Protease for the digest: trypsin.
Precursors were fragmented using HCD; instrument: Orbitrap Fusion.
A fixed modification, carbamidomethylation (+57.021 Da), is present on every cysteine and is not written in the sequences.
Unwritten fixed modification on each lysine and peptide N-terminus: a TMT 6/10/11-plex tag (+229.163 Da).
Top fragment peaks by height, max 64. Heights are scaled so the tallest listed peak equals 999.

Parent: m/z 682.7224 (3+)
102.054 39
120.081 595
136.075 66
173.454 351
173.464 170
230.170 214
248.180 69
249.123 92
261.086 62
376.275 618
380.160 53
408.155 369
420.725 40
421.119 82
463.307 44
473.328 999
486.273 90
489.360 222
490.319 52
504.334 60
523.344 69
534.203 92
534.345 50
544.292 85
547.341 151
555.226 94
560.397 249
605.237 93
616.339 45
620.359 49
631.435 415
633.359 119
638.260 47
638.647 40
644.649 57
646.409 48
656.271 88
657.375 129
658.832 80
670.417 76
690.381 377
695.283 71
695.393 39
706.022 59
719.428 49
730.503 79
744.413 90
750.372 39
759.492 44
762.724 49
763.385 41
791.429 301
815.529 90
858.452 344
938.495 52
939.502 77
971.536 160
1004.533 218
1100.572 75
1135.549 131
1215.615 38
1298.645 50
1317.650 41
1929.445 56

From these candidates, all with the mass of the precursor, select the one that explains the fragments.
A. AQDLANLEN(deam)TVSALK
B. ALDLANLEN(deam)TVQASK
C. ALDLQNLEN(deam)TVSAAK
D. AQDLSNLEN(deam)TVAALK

Option: D; peptide: AQDLSNLEN(deam)TVAALK.

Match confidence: 98%
Peaks accounted for: 376.275 [y1+] | 631.435 [y4+] | 858.452 [b6+] | 560.397 [y3+] | 489.360 [y2+] | 230.170 [tag ion] | 971.536 [b7+] | 657.375 [b4+] | 744.413 [b5+] | 544.292 [b3+] | 730.503 [y5+] | 1100.572 [b8+] | 1298.645 [b10-H2O+] | 695.393 [y11++] | 102.054 [immonium E] | 1215.615 [b9+]